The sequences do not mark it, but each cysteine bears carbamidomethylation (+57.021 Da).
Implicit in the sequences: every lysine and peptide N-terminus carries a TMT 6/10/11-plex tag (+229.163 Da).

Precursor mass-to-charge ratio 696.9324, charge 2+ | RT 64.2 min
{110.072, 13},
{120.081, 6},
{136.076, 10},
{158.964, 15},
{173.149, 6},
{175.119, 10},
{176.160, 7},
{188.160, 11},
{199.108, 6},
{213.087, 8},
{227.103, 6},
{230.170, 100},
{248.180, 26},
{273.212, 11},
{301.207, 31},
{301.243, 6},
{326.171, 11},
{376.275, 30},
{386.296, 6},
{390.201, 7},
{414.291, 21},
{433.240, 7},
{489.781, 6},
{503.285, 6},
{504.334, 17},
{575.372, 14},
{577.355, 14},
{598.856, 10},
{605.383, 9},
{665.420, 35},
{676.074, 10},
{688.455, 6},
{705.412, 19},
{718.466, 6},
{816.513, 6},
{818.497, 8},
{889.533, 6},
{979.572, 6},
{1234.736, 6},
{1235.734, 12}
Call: ALYQLAQK
Confidence: 99%
Modifications: only the fixed ones; Formula: C59[13C]8H111N13[15N]2O16; Calculated monoisotopic mass: 1391.8542 Da; Mass error: -2.9 ppm; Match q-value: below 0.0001; Measured neutral mass: 1391.850 Da
Ions assigned:
- Imm-Y, 136.08
- whole tag, 230.17
- a1+, 273.21
- b1+, 301.21
- y1+, 376.28
- a2+, 386.30
- b2+, 414.29
- y2+, 504.33
- y3+, 575.37
- b3+, 577.36
- y4+, 688.46
- b4+, 705.41
- y5+, 816.51
- b5+, 818.50
- b6+, 889.53
- y6+, 979.57

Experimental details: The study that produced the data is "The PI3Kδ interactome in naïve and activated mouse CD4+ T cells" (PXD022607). This one is from Mus musculus. Recorded for this sample: material: CD4+ T cell blasts; extract: streptavidin affinity purification; mixed: p110δ-AviTag vs control pull-down, unstimulated vs TCR-stimulated. Proteins were subjected to digestion with trypsin. Instrument: Q Exactive Plus (fragmentation by HCD).